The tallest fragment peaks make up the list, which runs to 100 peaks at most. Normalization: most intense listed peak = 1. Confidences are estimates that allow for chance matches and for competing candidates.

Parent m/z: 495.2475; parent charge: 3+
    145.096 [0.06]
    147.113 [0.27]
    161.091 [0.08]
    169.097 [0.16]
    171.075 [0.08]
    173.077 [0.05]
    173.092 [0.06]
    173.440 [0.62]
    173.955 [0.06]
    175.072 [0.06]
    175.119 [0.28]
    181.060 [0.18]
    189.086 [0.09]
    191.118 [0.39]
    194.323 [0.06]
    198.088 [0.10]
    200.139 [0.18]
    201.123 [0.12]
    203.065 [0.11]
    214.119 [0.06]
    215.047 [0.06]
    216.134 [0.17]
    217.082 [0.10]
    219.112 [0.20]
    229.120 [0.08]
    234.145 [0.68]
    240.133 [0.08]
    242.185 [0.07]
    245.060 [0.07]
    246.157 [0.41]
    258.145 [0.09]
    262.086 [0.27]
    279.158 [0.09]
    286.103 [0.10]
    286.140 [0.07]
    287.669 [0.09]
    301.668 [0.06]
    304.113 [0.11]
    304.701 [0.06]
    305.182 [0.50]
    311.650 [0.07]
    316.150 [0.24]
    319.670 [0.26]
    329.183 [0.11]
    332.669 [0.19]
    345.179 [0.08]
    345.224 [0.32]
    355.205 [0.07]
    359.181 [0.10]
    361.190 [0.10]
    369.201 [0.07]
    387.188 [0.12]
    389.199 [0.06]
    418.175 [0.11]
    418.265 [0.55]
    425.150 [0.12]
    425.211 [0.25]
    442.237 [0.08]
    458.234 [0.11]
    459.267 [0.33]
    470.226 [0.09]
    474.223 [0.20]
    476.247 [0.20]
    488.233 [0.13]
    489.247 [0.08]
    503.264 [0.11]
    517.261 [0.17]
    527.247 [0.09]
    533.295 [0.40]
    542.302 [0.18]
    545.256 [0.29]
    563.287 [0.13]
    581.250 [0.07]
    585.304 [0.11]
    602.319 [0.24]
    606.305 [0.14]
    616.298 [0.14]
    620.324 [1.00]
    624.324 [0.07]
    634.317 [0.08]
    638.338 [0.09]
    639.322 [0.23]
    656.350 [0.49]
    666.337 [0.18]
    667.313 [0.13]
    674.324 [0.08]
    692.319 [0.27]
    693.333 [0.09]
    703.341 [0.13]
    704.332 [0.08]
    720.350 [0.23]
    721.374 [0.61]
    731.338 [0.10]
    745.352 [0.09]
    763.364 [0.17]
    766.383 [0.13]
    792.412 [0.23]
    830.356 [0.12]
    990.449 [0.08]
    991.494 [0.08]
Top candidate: FAKESEATSDLASK
How sure: almost certain
Lower-ranked matches: none
Precursor error: +0.3 ppm | Bond coverage: 11 of 13 | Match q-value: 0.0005 | Observed mass: 1482.721 Da
Fragment ions:
147.113,y1
191.118,a2
201.123,y4-NH3 2+
216.134,y2-H2O
219.112,b2
234.145,y2
258.145,y5-H2O 2+
286.103,TSD-H2O internal
304.113,TSD internal
305.182,y3
316.150,SDL internal
329.183,AKE internal
345.179,KES internal
361.190,y7 2+
387.188,SDLA internal
418.265,y4
458.234,b4-H2O
474.223,KESE internal
476.247,b4
489.247,precursor-H2O 3+
533.295,y5
563.287,b5
602.319,y6-H2O
620.324,y6
674.324,b6-H2O
692.319,b6
721.374,y7
745.352,b7-H2O
763.364,b7
792.412,y8
Looks chimeric with: LKNM[Oxidation]YVNM[Oxidation]NVAR, charge 3, m/z 495.58; its peaks: y1 175.119, b2 242.185, y2 246.157, y3 345.224, y4 459.267, b4 503.264, y5 606.305, y6 720.350

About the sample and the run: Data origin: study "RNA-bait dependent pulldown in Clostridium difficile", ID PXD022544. Taxonomy: Clostridioides difficile 630. The sample: strain: 630; material: cell lysate; extract: RNA-bait pull-down eluate (streptavidin beads). Protease used: trypsin. These are HCD spectra acquired on Orbitrap Fusion.